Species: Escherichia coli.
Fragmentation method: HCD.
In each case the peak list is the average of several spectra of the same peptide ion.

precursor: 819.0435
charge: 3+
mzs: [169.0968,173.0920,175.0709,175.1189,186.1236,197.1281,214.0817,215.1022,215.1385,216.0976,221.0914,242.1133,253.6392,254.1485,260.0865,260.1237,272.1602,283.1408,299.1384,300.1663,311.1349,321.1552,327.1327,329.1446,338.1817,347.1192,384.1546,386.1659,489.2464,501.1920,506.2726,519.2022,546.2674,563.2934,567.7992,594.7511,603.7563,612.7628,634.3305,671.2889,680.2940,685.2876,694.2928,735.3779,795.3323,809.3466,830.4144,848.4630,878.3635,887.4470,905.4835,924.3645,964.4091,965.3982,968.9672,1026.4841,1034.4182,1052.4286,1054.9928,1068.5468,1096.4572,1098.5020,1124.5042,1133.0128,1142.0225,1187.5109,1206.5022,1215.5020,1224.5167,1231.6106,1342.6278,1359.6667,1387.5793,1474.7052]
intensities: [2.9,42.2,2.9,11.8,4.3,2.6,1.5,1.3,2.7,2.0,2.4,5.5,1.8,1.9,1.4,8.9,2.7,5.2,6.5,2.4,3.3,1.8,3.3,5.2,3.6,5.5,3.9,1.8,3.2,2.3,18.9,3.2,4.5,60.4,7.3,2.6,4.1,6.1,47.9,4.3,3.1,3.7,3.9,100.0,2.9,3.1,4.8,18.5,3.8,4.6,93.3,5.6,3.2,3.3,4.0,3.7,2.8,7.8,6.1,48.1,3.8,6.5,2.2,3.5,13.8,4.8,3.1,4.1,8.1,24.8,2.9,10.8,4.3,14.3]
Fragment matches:
- 169.0968: int PA
- 173.0920: b2+
- 175.0709: int SS
- 175.1189: y1+
- 197.1281: int IT-H2O
- 215.1385: int IT
- 221.0914: int YG
- 242.1133: b3-H2O+
- 253.6392: y4++
- 254.1485: int GIT-H2O
- 260.0865: int SGD
- 260.1237: b3+
- 272.1602: int GIT
- 299.1384: int YY-CO
- 321.1552: y2-NH3+
- 327.1327: int YY
- 329.1446: b4-H2O+
- 338.1817: y2+
- 347.1192: int SSGD
- 384.1546: int YYG
- 386.1659: b5-H2O+
- 489.2464: y4-NH3+
- 501.1920: b6-H2O+
- 506.2726: y4+
- 519.2022: b6+
- 546.2674: y5-NH3+
- 563.2934: y5+
- 603.7563: b11-H2O++
- 612.7628: b11++
- 634.3305: y6+
- 685.2876: b12-H2O++
- 694.2928: b12++
- 735.3779: y7+
- 795.3323: b14-H2O++
- 830.4144: y14++
- 848.4630: y8+
- 905.4835: y9+
- 964.4091: b9-H2O+
- 965.3982: b9-H2O+ iso1
- 968.9672: y16++
- 1026.4841: y17++
- 1054.9928: y18++
- 1068.5468: y10+
- 1096.4572: b10+
- 1098.5020: y19++
- 1133.0128: y20-H2O++
- 1142.0225: y20++
- 1206.5022: b11-H2O+
- 1224.5167: b11+
- 1231.6106: y11+
- 1342.6278: y12-NH3+
- 1359.6667: y12+
- 1387.5793: b12+
Assignment: TASSGDYNK(cm)NQYYGITAGPAYR (99%)
Mods: carboxymethylation on K9; Formula: C107H155N29O38; Bonds covered: 17 of 21; Organism: Escherichia coli